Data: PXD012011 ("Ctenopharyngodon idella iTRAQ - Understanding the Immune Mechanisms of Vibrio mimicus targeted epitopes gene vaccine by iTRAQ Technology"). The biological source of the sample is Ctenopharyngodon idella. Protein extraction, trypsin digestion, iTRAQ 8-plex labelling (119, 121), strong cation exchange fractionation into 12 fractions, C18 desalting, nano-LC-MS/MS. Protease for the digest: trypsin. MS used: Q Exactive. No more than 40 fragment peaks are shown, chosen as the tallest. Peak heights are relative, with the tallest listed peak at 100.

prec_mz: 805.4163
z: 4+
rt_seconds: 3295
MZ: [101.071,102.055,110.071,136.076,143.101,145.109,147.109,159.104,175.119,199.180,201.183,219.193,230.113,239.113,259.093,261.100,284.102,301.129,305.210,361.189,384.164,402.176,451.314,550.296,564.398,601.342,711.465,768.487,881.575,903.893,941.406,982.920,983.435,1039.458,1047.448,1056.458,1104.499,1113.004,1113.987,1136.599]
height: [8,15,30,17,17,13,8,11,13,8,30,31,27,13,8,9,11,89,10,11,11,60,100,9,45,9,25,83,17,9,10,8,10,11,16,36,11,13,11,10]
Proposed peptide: YHTPVGAC[Carbamidomethyl]DSEQHITQGTEILIGFIK[iTRAQ8plex] - 90%
Modified residues: carbamidomethylation on C8 and an iTRAQ 8-plex tag on K26 | Elemental formula: C136[13C]7H224N37[15N]O44S | Theoretical neutral mass: 3217.6385 Da | Mass error: -0.7 ppm | Protein match: Lysozyme g (lysg, B5AC75) | Location: 100-125 | Organism: Ctenopharyngodon idella | Neutral mass: 3217.636 Da | Order taken from the database: Y1-H2, P4-G17, T18-E19
Peak identities: {"imm Q": 101.071, "imm E": 102.055, "imm H": 110.071, "imm Y": 136.076, "internal TQ": 230.113, "internal HT": 239.113, "b2": 301.129, "cleaved tag": 305.210, "b3-H2O": 384.164, "b3": 402.176, "y1": 451.314, "y2": 564.398, "y3": 711.465, "y4": 768.487, "y5": 881.575, "b16-H2O^2": 903.893, "b17^2": 941.406, "b18-H2O^2": 982.920, "b18-NH3^2": 983.435, "b19-H2O^2": 1047.448, "b19^2": 1056.458, "b20-NH3^2": 1104.499, "b20^2": 1113.004}